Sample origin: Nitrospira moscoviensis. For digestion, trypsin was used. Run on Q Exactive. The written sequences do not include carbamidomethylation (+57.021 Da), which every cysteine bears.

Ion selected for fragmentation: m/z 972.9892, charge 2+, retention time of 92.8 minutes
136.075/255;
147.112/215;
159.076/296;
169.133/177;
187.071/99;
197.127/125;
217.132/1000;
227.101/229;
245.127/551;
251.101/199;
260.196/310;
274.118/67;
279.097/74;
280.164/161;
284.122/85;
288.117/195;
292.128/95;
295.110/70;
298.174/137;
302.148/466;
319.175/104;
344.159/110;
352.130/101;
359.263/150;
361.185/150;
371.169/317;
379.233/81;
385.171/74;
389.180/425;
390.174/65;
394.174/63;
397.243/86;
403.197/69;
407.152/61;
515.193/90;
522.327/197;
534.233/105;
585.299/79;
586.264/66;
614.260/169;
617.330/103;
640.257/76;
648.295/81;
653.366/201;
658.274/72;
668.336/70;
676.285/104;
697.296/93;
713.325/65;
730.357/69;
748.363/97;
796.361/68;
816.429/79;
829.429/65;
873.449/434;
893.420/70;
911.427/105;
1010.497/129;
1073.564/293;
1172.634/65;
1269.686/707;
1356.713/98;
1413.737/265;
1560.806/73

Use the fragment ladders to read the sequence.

The precursor's neutral mass is 1943.964 Da, given m/z 972.9892 and charge 2+.

y ions: C-terminus first, starting mass water plus a proton (19.018):
y1 147.112: +128.094 = K
y2 260.196: +113.084 = L/I
y3 359.263: +99.067 = V
y4 522.327: +163.064 = Y
y5 653.366: +131.039 = M
y6 816.429: +163.063 = Y
y7 873.449: +57.020 = G
y9 1073.564: +200.115 = tentatively L/I + S, or T + V, order unknown
y10 1172.634: +99.070 = V
y11 1269.686: +97.052 = P
y12 1356.713: +87.027 = S
y13 1413.737: +57.024 = G
y14 1560.806: +147.069 = F
MH+ minus the last y ion: 384.17 = an unread stretch

b series | from N-terminus | start H+ (1.007):
b2 159.076: +158.069 = tentatively A + S, or G + T, order unknown
b3 288.117: +129.041 = E
b4 385.171: +97.054 = P
b ion 676.285: +291.114 = tentatively Q + Y, order unknown

Sequence with mass gaps: {158.069}EPFGSPV{200.115}GYMYVLK. I and L are not distinguished.

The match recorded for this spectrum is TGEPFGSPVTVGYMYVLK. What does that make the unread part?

- TG: calculated 158.069, observed 158.069
- TV: calculated 200.116, observed 200.115
Whole peptide: calculated 1943.970 Da, measured 1943.964.

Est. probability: 0.99
Interpreted peaks:
  136.075 imm Y
  147.112 y1
  159.076 b2
  260.196 y2
  274.118 internal FGS-H2O
  280.164 internal PVT-H2O
  284.122 internal GEP
  288.117 b3
  292.128 internal FGS
  298.174 internal PVT
  302.148 internal PFG
  352.130 internal GYM
  359.263 y3
  385.171 b4
  389.180 internal PFGS
  394.174 internal MYV
  397.243 internal PVTV
  515.193 internal GYMY
  522.327 y4
  585.299 internal PFGSPV
  617.330 internal PVTVGY
  648.295 a7
  653.366 y5
  658.274 b7-H2O
  676.285 b7
  816.429 y6
  829.429 y15 2+
  873.449 y7
  1073.564 y9
  1172.634 y10
  1269.686 y11
  1356.713 y12
  1413.737 y13
  1560.806 y14